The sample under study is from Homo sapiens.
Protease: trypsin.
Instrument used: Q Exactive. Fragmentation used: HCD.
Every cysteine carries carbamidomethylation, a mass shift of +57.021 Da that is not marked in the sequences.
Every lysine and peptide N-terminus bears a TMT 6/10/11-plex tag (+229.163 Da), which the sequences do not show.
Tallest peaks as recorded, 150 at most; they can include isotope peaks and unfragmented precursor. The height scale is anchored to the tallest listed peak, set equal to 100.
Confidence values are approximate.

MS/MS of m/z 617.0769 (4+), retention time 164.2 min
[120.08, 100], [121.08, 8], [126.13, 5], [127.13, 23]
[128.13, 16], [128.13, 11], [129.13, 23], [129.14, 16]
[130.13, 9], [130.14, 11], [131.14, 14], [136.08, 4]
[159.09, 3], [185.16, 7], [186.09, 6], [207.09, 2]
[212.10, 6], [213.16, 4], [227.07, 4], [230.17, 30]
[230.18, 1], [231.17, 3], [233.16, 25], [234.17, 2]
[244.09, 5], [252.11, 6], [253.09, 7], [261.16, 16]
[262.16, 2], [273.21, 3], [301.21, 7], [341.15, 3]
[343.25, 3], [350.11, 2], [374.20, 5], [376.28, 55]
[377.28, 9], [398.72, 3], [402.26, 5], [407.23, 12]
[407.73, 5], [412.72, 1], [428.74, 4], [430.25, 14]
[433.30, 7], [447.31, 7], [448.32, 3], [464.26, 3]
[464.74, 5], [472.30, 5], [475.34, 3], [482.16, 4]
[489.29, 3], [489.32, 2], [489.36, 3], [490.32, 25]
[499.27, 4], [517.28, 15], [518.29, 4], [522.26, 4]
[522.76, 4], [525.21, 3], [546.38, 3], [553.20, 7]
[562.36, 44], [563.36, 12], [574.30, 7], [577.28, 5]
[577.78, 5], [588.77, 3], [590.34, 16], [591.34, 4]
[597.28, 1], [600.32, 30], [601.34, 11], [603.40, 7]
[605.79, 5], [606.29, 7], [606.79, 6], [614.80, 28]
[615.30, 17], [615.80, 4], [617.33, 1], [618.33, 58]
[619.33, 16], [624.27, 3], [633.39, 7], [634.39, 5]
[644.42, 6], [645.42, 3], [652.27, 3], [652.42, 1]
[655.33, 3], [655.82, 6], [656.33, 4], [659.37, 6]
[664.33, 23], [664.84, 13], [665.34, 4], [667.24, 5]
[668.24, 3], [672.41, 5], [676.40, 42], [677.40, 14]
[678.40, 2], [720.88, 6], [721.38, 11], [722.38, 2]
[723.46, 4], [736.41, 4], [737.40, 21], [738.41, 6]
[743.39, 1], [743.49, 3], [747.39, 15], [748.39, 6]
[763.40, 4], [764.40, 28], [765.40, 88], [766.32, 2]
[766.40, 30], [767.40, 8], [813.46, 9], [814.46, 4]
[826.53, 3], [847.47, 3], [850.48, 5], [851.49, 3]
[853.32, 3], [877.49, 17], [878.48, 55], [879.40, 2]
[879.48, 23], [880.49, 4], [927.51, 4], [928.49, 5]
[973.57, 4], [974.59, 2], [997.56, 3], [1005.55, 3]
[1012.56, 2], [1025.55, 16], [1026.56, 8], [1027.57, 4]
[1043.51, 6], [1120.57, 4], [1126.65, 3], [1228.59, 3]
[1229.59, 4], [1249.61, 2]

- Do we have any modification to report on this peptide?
  No reportable modification.

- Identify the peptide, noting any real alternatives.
  AESTFLFLVGQDDHNWK (0.99)

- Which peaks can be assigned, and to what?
  376.28 = y1 | 562.36 = y2 | 676.40 = y3 | 813.46 = y4 | 407.23 = y4^2+ | 928.49 = y5 | 464.74 = y5^2+ | 1043.51 = y6 | 522.26 = y6^2+ | 1228.59 = y8 | 614.80 = y8^2+ | 664.33 = y9^2+ | 720.88 = y10^2+ | 301.21 = b1 | 430.25 = b2 | 517.28 = b3 | 765.40 = b5 | 878.48 = b6 | 1025.55 = b7 | 659.37 = y3-17 | 398.72 = y4-17^2+ | 577.28 = y7-18^2+ | 605.79 = y8-18^2+ | 606.29 = y8-17^2+ | 655.33 = y9-18^2+ | 655.82 = y9-17^2+ | 499.27 = b3-18 | 600.32 = b4-18 | 747.39 = b5-18 | 273.21 = a1 | 402.26 = a2 | 489.29 = a3 | 737.40 = a5 | 850.48 = a6 | 997.56 = a7 | 185.16 = int. LV-28 | 186.09 = int. GQ | 213.16 = int. LV | 233.16 = int. FL-28 | 244.09 = int. QD | 252.11 = int. HN | 253.09 = int. DH | 261.16 = int. FL | 482.16 = int. DDHN | 120.08 = Imm-F | 159.09 = Imm-W | 230.17 = intact tag | 126.13 = reporter | 127.13 = reporter | 128.13 = reporter | 128.13 = reporter | 129.13 = reporter | 129.14 = reporter | 130.13 = reporter | 130.14 = reporter | 131.14 = reporter | 121.08 = Imm-F 13C | 231.17 = intact tag 13C | 234.17 = int. FL-28 13C | 262.16 = int. FL 13C | 377.28 = y1 13C | 407.73 = y4^2+ 13C | 518.29 = b3 13C | 522.76 = y6^2+ 13C | 563.36 = y2 13C | 606.79 = y8-17^2+ 13C | 615.30 = y8^2+ 13C | 615.80 = y8^2+ 13C2 | 656.33 = y9-17^2+ 13C | 664.84 = y9^2+ 13C | 665.34 = y9^2+ 13C2 | 677.40 = y3 13C | 678.40 = y3 13C2 | 738.41 = a5 13C | 748.39 = b5-18 13C | 766.40 = b5 13C | 767.40 = b5 13C2 | 814.46 = y4 13C | 851.49 = a6 13C | 879.48 = b6 13C | 880.49 = b6 13C2 | 1026.56 = b7 13C | 1027.57 = b7 13C2 | 1229.59 = y8 13C